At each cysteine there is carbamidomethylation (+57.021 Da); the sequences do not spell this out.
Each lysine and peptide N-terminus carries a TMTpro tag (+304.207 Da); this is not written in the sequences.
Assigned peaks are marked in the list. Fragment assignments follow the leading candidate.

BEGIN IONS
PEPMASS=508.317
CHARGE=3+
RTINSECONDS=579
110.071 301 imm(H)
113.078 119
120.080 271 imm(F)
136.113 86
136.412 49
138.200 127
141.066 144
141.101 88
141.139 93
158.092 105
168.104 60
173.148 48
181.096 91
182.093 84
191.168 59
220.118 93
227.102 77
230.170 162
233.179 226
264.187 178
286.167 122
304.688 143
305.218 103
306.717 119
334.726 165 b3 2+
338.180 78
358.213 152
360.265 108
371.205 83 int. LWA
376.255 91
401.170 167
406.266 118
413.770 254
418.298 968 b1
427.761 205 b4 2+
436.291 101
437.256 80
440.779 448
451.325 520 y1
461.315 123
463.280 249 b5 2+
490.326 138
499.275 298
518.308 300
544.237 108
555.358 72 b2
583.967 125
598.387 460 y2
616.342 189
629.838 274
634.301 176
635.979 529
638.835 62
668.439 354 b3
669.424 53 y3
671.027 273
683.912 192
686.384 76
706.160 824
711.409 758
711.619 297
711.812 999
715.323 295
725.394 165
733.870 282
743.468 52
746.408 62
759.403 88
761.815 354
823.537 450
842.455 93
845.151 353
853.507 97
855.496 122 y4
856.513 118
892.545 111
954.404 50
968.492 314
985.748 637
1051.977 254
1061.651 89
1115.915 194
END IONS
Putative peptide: LHLWAFK, probability 99%
Modifications: only the fixed ones
Chemical formula: C63[13C]14H117N13[15N]4O14
Theoretical neutral mass: 1521.9317 Da
Intensity explained: 22%
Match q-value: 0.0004
Protein: FH1/FH2 domain-containing protein 3 (FHOD3, Q2V2M9)
Residues: 1047-1053
Species: Homo sapiens
Precursor neutral mass: 1521.929 Da
Stretches of unproven order: none

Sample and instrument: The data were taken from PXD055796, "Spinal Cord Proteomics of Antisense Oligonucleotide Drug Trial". Sample origin: Homo sapiens. Sample details: run type: fraction series; material: spinal cord tissue; extract: high-pH reversed-phase peptide fraction; fraction: 56. Proteins were cut into peptides with trypsin. The spectra come from Orbitrap Astral, and fragmentation was by HCD.